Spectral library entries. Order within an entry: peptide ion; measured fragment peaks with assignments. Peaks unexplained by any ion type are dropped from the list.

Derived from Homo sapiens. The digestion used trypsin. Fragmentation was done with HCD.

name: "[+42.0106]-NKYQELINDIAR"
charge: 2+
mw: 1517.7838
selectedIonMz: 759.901
x: [136.076, 175.119, 201.123, 229.116, 267.145, 268.129, 285.154, 359.240, 448.219, 588.312, 701.392, 751.392, 814.478, 943.519, 1054.561, 1071.578, 1234.641]
h: [41, 27, 24, 15, 12, 21, 17, 14, 19, 25, 27, 21, 27, 44, 20, 71, 100]
ion: ["imm(Y)", "y1", "internal DI-CO", "internal DI", "b2-H2O", "b2-NH3", "b2", "y3", "b3", "y5", "y6", "p-NH3²⁺", "y7", "y8", "y9-NH3", "y9", "y10"]
Conf.: near certain, 99%

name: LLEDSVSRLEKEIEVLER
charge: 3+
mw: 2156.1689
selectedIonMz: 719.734
x: [102.055, 175.119, 199.181, 215.140, 227.176, 243.135, 356.219, 358.162, 417.247, 471.247, 508.295, 516.316, 644.342, 645.359, 682.038, 700.378, 707.410, 713.729, 750.926, 756.922, 758.444, 800.461, 843.977, 887.488, 892.982, 901.491, 957.006, 966.011, 1013.558, 1014.045, 1015.584, 1022.554, 1142.610]
h: [2, 7, 69, 3, 32, 4, 3, 2, 4, 2, 4, 6, 8, 10, 13, 8, 1, 4, 10, 2, 11, 7, 23, 9, 3, 40, 10, 100, 2, 2, 3, 25, 4]
ion: ["imm(E)", "y1", "a2", "internal LE-CO", "b2", "internal LE", "b3", "internal LED", "y3", "b4", "y8²⁺", "y4", "y16³⁺", "y5", "y17³⁺", "b12²⁺", "y11²⁺", "p-H2O³⁺", "y12²⁺", "b13²⁺", "y6", "y13²⁺", "y14²⁺", "y7", "y15-NH3²⁺", "y15²⁺", "y16-H2O²⁺", "y16²⁺", "b9", "y17-NH3²⁺", "y8", "y17²⁺", "b10"]
Conf.: near certain, 99%